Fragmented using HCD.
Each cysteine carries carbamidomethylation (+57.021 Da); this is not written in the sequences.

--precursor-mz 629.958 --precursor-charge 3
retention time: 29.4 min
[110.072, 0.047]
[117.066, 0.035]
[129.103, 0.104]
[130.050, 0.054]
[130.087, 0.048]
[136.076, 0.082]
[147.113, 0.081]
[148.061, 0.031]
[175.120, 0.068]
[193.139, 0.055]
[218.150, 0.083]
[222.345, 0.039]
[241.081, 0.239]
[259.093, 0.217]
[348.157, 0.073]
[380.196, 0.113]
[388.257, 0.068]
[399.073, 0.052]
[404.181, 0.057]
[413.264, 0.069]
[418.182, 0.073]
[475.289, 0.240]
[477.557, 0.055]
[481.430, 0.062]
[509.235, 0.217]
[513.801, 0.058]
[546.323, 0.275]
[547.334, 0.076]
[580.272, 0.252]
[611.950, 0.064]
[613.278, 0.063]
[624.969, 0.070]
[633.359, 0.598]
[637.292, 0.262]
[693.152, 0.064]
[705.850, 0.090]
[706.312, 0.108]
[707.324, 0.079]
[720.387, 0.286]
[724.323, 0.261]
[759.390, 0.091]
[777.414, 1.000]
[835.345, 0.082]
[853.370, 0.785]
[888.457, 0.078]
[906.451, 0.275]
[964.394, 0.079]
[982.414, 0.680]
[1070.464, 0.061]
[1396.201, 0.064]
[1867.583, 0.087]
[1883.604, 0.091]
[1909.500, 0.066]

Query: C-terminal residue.
That is lysine (K).

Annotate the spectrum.
ion	m/z
y9	777.414
b9	853.370
b10	982.414
y7	633.359
y8	720.387
y10	906.451
y6	546.323
b7	637.292
b8	724.323
b6	580.272
y5	475.289
int(EE-H2O)	241.081
int(EE)	259.093
b5	509.235
b4	380.196
b8-H2O	706.312
y1-H2O	129.103
y9-H2O	759.390
y2	218.150
y1	147.113
b10-H2O	964.394
y4	388.257
y1-NH3	130.087

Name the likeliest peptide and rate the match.
PPGQEAGSEEEGSSASGLAK, almost certain

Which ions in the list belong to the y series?
y1, y2, y4, y5, y6, y7, y8, y9 and y10.

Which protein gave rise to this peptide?
Clustered mitochondria protein homolog (CLUH, O75153), residues 657 to 676.